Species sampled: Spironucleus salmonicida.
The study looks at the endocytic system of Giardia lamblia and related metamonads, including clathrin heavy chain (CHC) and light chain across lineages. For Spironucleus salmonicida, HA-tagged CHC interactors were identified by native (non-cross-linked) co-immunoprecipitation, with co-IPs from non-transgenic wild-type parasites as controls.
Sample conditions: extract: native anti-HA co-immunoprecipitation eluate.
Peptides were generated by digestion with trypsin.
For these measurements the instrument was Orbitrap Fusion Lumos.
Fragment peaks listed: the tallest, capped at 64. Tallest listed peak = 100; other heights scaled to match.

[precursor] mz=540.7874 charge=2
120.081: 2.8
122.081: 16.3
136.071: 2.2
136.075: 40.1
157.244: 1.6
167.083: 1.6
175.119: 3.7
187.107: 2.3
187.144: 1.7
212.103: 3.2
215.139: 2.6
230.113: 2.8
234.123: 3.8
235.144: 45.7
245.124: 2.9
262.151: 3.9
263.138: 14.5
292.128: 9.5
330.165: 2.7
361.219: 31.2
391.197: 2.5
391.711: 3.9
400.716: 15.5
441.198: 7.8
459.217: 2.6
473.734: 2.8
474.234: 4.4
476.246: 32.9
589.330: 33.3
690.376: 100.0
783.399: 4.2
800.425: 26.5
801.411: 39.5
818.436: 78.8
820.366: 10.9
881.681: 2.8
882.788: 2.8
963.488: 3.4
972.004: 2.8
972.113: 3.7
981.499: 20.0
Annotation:
- 175.119: y(1) +R
- 262.151: y(2) +S
- 361.219: y(3) +V
- 476.246: y(4) +D
- 589.330: y(5) +I
- 690.376: y(6) +T
- 818.436: y(7) +Q
- 981.499: y(8) +Y
- 263.138: b(2) +VY
- 391.197: b(3) +Q
- 459.217: y(4)-NH3
- 230.113: y(4)-NH3²⁺
- 800.425: y(7)-H2O
- 400.716: y(7)-H2O²⁺
- 963.488: y(8)-H2O
- 474.234: b(4)-H2O
- 801.411: b(7)-H2O
- 235.144: a(2)
- 187.107: internal-VS
- 187.144: internal-TI-CO
- 215.139: internal-TI
- 292.128: internal-YQ
- 330.165: internal-TID
- 136.075: Y immonium
ID: VYQTIDVSR
Estimated probability: 99%
Not ruled out: n/a
Modified residues: none; Formula: C47H77N13O16; Explained intensity: 87%; Backbone bonds with an ion: 8 of 8; Protein's organism: Spironucleus salmonicida; Neutral mass: 1079.560 Da